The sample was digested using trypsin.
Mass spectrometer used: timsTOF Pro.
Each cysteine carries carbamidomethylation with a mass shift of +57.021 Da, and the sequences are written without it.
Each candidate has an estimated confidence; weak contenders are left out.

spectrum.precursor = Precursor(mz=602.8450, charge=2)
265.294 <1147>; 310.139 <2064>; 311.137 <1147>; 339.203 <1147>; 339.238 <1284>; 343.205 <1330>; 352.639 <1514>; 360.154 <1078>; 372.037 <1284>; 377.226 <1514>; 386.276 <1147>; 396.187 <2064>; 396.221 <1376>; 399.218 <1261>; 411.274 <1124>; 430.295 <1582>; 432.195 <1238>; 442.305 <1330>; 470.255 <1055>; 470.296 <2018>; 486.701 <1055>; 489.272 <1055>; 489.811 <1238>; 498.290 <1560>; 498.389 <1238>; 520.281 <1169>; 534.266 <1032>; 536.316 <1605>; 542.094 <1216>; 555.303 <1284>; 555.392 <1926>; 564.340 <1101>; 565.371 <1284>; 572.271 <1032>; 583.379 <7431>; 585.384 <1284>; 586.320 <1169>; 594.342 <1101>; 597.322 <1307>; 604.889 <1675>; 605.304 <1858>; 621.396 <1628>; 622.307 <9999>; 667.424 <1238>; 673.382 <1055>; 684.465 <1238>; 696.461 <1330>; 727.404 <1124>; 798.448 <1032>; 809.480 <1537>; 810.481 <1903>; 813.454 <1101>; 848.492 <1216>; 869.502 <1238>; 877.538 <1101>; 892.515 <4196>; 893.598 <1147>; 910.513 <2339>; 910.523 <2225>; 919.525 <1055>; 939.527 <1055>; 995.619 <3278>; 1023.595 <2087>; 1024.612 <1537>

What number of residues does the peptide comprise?
Length: 10 residues.

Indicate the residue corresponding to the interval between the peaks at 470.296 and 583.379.
The distance between the peaks is 113.083, which fits the residue mass of leucine or isoleucine (L/I), 113.084.

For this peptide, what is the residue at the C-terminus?
Y = tyrosine.

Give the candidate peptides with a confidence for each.
LKDILPETLY
Match confidence: 99%

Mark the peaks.
| m/z | ion |
|---|---|
| 339.203 | b3-H2O |
| 396.221 | y3 |
| 442.305 | a4 |
| 470.296 | b4 |
| 565.371 | b5-H2O |
| 583.379 | b5 |
| 594.342 | parent-NH3²⁺ |
| 622.307 | y5 |
| 809.480 | b7 |
| 848.492 | y7 |
| 892.515 | b8-H2O |
| 910.523 | b8 |
| 1023.595 | b9 |

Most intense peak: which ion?
Identity of m/z 622.307: y5 - the last 5 residues (PETLY), charge 1+.

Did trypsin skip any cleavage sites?
Count: 1. Location: after K2.

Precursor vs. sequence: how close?
The theoretical m/z is 602.8448, which gives an error of +0.3 ppm.

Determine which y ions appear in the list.
y3, y5 and y7.